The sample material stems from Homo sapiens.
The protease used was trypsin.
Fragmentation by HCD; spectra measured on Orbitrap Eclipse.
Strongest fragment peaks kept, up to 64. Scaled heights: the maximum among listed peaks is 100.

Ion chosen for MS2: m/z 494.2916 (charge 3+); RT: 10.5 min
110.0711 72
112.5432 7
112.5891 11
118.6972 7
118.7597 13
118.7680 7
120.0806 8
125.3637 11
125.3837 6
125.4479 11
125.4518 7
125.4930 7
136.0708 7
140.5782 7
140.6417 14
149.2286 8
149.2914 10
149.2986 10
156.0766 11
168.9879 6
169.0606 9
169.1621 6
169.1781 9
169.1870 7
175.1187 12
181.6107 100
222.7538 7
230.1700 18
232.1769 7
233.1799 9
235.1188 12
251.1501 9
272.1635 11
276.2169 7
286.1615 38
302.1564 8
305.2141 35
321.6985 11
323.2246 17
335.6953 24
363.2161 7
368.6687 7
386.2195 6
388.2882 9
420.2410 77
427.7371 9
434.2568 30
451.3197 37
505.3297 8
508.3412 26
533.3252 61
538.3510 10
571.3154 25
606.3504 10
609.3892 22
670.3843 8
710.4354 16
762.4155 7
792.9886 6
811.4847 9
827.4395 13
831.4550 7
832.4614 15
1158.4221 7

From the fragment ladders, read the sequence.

Precursor neutral mass is 1479.853 Da (m/z 494.2916, charge state 3+).

y-ion series, C-terminus onward, starting at 19.018 (water plus a proton):
y1 451.3197: +432.3019 = K(+304.21)
y2 508.3412: +57.0215 = G
y3 609.3892: +101.0480 = T
y4 710.4354: +101.0462 = T
y5 811.4847: +101.0493 = T
Interval from the last y ion to the full peptide (MH+): 669.38 = residues left unassigned

The b ions, taken from the N-terminus, build up from a proton (1.007):
b1 420.2410: +419.2337 = D with the terminal +304.21
b2 533.3252: +113.0842 = L/I
b3 670.3843: +137.0591 = H

Matched to [+304.2071]-DIHTTTGK[+304.2071], 1479.854 Da calc. Caveat: nothing in these steps tells L from I.

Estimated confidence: 99%
Assigned peaks:
- 110.0711: immonium H
- 305.2141: intact tag
- 335.6953: b3²⁺
- 386.2195: b4²⁺
- 420.2410: b1
- 427.7371: b5-H2O²⁺
- 451.3197: y1
- 505.3297: a2
- 508.3412: y2
- 533.3252: b2
- 609.3892: y3
- 670.3843: b3
- 710.4354: y4
- 811.4847: y5